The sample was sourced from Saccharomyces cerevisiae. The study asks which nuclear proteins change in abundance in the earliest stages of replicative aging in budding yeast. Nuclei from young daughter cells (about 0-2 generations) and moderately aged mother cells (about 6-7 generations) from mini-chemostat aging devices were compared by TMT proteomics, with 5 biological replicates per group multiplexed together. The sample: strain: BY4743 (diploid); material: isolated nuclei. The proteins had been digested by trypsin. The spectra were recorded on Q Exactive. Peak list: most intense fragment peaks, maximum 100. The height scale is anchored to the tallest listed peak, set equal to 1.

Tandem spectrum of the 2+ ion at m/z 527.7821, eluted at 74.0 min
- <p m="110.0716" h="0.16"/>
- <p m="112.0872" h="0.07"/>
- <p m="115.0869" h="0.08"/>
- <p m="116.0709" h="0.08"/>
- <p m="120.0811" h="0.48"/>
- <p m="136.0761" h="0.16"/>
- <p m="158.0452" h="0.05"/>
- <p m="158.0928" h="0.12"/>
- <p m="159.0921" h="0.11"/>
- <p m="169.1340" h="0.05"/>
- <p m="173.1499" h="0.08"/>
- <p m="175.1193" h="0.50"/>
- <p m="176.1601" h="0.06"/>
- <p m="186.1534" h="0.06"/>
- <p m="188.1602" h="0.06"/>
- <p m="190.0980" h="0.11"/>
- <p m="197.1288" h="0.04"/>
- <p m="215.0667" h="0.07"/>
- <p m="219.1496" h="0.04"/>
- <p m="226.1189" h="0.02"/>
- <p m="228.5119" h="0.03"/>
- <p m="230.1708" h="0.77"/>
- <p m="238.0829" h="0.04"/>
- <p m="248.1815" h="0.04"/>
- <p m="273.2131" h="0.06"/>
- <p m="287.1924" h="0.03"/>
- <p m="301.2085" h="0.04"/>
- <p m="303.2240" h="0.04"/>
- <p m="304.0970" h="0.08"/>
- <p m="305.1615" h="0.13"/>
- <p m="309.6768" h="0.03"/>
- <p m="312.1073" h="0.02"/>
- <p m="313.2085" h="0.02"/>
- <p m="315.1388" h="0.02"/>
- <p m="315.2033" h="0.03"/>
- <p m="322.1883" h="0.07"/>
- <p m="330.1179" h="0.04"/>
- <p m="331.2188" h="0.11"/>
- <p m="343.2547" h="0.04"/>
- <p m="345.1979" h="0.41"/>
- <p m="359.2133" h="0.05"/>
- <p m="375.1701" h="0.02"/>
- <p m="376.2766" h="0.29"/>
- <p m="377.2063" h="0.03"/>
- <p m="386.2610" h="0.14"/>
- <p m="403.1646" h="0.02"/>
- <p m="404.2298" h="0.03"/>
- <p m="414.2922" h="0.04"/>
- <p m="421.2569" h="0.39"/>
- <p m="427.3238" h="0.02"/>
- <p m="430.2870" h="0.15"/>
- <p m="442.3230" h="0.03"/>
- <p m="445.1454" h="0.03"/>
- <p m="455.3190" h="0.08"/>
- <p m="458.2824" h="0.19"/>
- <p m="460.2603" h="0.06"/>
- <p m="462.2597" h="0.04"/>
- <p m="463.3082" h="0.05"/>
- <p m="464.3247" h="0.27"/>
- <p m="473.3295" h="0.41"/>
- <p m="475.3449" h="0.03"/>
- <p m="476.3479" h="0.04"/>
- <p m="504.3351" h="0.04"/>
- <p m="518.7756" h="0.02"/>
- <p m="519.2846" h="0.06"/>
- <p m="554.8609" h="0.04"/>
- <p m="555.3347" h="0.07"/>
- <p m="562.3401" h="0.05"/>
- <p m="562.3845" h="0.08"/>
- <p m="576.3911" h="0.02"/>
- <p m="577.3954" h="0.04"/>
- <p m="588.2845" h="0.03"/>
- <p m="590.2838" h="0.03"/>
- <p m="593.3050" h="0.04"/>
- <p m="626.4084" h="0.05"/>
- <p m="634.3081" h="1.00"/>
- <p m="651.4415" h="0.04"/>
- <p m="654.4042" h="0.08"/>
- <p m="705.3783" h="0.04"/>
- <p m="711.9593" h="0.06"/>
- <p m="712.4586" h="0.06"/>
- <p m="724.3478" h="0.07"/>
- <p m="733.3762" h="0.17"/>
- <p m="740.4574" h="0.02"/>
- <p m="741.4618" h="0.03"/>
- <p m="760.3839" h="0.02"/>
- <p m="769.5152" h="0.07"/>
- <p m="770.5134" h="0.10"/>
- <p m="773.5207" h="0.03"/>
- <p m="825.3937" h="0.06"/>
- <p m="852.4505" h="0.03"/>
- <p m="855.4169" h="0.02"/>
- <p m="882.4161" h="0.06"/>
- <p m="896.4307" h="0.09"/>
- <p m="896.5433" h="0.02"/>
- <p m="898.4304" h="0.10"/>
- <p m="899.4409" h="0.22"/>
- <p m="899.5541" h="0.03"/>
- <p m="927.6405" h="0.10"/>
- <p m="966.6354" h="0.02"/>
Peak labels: 175.1193 (y1); 322.1883 (y2); 421.2569 (y3); 593.3050 (y5); 724.3478 (y6); 331.2188 (b1); 462.2597 (b2); 519.2846 (b3); 634.3081 (b4); 733.3762 (b5); 158.0928 (y1-NH3); 305.1615 (y2-NH3); 404.2298 (y3-NH3); 303.2240 (a1); 705.3783 (a5); 518.7756 (precursor-H2O²⁺); 304.0970 (MGD internal); 403.1646 (MGDV internal); 112.0872 (Imm-R-NH3); 120.0811 (Imm-F); 230.1708 (cleaved tag)
Call: [+229.1629]-TMGDVFR
Reliability: confident
Calculated mass: 1053.5480 Da; Error: +1.6 ppm; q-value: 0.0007; Organism: Saccharomyces cerevisiae